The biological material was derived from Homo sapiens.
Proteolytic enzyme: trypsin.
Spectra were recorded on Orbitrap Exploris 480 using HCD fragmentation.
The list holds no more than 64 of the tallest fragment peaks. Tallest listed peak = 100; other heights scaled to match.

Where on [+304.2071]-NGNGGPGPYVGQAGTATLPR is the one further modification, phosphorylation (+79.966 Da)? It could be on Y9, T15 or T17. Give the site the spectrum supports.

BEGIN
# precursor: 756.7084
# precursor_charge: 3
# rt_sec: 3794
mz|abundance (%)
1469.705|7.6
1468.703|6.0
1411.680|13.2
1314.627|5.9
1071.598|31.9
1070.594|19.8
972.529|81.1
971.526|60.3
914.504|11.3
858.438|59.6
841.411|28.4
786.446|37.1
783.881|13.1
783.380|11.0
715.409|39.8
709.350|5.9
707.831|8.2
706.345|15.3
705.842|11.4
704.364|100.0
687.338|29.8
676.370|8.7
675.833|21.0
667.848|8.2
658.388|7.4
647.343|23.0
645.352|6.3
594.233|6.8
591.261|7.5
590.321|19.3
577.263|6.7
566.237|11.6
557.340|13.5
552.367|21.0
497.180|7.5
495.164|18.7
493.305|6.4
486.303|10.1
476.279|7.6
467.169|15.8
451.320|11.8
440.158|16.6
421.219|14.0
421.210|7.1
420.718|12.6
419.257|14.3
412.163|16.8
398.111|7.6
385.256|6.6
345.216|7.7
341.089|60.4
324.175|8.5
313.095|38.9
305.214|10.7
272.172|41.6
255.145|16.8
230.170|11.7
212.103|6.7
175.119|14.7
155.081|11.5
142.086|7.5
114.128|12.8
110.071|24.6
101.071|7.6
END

Y9 is the site: [+304.2071]-NGNGGPGPY[+79.9663]VGQAGTATLPR. Evidence: y(7) at 715.409, y(8) at 786.446 and y(10) at 971.526. Fits Y9. Does not fit T15. What is seen for y(7) at 715.409, y(8) at 786.446 and y(10) at 971.526 fits Y9 and does not fit T17.

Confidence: confident, 99%
What each peak is:
  101.071 Imm-Q
  155.081 int(GP)
  175.119 y(1)
  212.103 int(GGP)
  255.145 y(2)-NH3
  272.172 y(2)
  305.214 whole tag
  313.095 int(PY[+79.9663]-CO)
  341.089 int(PY[+79.9663])
  385.256 y(3)
  398.111 int(GPY[+79.9663])
  419.257 b(1)
  440.158 int(PY[+79.9663]V)
  476.279 b(2)
  486.303 y(4)
  495.164 int(PGPY[+79.9663])
  497.180 int(GPY[+79.9663]V)
  557.340 y(5)
  590.321 b(3)
  594.233 int(PGPY[+79.9663]V)
  647.343 b(4)
  658.388 y(6)
  676.370 a(5)
  687.338 b(5)-NH3
  704.364 b(5)
  705.842 y(13)(2+)
  706.345 y(13)(2+) iso1
  715.409 y(7)
  786.446 y(8)
  841.411 b(7)-NH3
  858.438 b(7)
  914.504 y(9)
  971.526 y(10)
  1070.594 y(11)